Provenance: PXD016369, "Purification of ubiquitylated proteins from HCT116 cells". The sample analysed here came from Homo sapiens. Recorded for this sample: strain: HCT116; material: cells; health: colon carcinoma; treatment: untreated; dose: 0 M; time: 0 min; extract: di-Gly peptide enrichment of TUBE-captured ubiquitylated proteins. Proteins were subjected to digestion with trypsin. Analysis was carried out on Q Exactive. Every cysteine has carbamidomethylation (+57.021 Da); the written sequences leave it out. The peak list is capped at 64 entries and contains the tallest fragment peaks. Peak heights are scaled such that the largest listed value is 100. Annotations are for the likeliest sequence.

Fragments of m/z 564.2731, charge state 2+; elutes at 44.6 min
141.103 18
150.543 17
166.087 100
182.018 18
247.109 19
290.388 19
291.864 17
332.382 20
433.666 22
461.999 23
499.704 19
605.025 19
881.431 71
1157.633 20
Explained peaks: 881.43 y6, 247.11 b2
Assignment: VM(+15.99)YEK(+114.04)EAK (possible, 50%) / VM(+15.99)YEKEAK(+114.04) (unlikely, 10%)
Too few site-determining ions to place the modification firmly.
Observed mass: 1126.532 Da